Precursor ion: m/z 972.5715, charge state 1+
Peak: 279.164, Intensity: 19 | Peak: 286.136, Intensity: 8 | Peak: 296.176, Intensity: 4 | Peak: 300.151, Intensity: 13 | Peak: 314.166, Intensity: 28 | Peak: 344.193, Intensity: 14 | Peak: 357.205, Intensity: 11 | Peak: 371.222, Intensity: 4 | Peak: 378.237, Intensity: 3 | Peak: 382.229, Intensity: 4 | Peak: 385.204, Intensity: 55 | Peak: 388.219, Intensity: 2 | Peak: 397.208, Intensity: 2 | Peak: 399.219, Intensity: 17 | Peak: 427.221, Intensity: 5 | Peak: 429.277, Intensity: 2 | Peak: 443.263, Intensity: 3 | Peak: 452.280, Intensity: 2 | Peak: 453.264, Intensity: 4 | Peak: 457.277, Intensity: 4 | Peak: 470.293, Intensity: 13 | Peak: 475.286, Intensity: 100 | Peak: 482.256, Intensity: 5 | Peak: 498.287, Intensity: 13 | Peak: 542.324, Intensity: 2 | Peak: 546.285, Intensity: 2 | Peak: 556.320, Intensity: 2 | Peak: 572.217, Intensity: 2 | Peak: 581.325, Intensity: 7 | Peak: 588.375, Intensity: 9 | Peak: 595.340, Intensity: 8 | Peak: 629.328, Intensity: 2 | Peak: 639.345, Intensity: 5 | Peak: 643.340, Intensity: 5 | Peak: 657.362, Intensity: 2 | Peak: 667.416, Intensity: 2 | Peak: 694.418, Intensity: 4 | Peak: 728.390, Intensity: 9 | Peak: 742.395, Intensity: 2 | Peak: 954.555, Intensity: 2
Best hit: VVDAIPVFL, firm
Theoretical neutral mass: 971.5692 Da
Precursor error: -5.1 ppm
Intensity explained: 81%
Bonds covered: 5 of 8
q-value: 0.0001
Order not fixed by the main ion series: V1-D3, F8-L9
Matched peaks:
y4	475.286
b4	385.204
b3	314.166
y2	279.164
int(VDAI)	399.219
int(PVF)	344.193
a5	470.293
int(DAI)	300.151
b5	498.287
a4	357.205
y5	588.375
b6	595.340
int(VDA)	286.136
y4-H2O	457.277
b7	694.418
y3	378.237
prec-H2O	954.555
int(DAIP)	397.208

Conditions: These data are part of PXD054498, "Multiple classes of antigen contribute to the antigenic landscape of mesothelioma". The sample was obtained from Homo sapiens. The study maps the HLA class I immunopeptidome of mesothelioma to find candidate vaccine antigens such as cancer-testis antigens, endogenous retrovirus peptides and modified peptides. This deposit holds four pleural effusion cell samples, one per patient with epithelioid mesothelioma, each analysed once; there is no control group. Conditions of this sample: material: pleural effusion cells; clinical group: epithelioid malignant pleural mesothelioma; extract: HLA class I peptides (W6/32 immunoprecipitation). Which protease was used? None; the peptides were measured undigested. What were the spectra measured on? Bruker Daltonics timsTOF series.